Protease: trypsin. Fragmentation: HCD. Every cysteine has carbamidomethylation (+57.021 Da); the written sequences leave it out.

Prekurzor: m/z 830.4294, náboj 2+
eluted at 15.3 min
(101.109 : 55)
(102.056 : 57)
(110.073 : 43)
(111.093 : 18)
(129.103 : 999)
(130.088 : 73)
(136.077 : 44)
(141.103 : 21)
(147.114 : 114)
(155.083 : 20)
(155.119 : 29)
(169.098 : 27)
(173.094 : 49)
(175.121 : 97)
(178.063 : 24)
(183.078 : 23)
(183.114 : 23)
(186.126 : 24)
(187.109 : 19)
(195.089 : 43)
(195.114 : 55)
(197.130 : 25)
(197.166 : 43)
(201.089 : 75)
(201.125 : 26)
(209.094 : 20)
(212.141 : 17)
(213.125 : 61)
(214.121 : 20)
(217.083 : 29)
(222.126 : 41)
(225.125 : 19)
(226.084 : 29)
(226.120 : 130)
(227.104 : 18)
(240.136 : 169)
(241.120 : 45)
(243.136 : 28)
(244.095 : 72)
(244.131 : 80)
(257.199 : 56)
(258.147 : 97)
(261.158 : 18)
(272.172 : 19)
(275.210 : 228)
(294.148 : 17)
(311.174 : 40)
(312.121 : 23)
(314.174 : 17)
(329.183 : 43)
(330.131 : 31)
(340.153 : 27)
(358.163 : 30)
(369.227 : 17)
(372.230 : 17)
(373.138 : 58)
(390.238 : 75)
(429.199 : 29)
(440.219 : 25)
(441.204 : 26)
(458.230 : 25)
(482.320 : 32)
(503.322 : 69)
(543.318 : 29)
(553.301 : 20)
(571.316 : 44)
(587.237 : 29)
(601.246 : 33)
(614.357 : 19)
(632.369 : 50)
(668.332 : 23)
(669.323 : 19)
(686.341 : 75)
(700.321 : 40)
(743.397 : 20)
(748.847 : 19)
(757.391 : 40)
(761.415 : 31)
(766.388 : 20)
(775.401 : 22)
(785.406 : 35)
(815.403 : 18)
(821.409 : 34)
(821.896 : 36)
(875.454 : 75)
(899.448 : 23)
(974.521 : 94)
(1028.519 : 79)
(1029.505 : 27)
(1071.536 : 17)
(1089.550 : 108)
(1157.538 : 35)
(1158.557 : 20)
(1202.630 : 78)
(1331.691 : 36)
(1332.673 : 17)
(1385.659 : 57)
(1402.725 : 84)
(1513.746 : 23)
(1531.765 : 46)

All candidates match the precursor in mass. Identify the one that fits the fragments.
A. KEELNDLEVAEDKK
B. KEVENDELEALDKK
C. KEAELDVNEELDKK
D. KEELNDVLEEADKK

Choose C, KEAELDVNEELDKK. Ion types: b and y; matched: 9 for A, 11 for B, 24 for C and 9 for D.

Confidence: very strong
Peak annotations:
101.109 a1
102.056 imm. E
129.103 y1-H2O
130.088 y1-NH3
147.114 y1
173.094 int. EA-CO
183.078 int. EA-H2O
186.126 int. VN-CO
201.089 int. EA
214.121 int. VN
225.125 int. EL-H2O
226.084 int. NE-H2O
240.136 b2-H2O
241.120 b2-NH3
243.136 int. EL
244.095 int. NE
244.131 int. DK
257.199 y2-H2O
258.147 b2
275.210 y2
311.174 b3-H2O
312.121 int. EAE-H2O
314.174 int. AEL
329.183 b3
330.131 int. EAE
340.153 int. ELD-H2O
358.163 int. ELD
372.230 y3-H2O
373.138 int. NEE
390.238 y3
429.199 int. AELD
440.219 b4-H2O
441.204 b4-NH3
458.230 b4
503.322 y4
543.318 a5
553.301 b5-H2O
571.316 b5
614.357 y5-H2O
632.369 y5
668.332 b6-H2O
669.323 b6-NH3
686.341 b6
743.397 y6-H2O
757.391 b13 2+
761.415 y6
766.388 y13 2+
785.406 b7
875.454 y7
899.448 b8
974.521 y8
1071.536 y9-H2O
1089.550 y9
1157.538 b10
1202.630 y10
1331.691 y11
1385.659 b12
1402.725 y12
1513.746 b13
1531.765 y13